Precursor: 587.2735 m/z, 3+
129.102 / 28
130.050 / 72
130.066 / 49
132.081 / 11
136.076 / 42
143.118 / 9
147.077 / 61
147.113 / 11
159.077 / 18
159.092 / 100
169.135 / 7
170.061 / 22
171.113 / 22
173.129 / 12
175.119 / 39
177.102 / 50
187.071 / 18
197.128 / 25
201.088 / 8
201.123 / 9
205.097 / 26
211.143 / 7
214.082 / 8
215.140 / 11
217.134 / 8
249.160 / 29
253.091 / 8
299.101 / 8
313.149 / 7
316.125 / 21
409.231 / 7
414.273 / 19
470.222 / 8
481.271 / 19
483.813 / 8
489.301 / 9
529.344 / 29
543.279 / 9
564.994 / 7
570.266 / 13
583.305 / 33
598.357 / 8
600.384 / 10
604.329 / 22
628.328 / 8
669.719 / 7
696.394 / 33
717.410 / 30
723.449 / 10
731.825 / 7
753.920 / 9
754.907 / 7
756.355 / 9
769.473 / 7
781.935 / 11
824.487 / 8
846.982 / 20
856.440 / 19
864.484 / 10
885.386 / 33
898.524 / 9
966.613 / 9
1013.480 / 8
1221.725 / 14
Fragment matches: 147.08 is y1 +Q, 205.10 is b2 +GF, 570.27 is b5 +LDH, 756.36 is b6 +W, 885.39 is b7 +E, 1013.48 is b8 +K, 130.05 is y1-NH3, 316.13 is y2-NH3, 177.10 is a2, 159.09 is imm. W
Likeliest peptide: GFLDHWEKVDAEWQ 90%
Calculated mass: 1758.8002 Da; Precursor error: -0.9 ppm; Share of listed intensity explained: 32%; Bonds covered: 6 of 13; Observed mass: 1758.799 Da

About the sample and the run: The sample was obtained from Verticillium dahliae JR2. Recorded for this sample: strain: JR2; material: mycelium; medium: simulated xylem medium; time: 2 days; extract: GFP pull-down eluate. Cleaved with trypsin. The mass spectrometer used for acquisition was Q Exactive HF. Note that fragments of known charge are reported as if singly charged.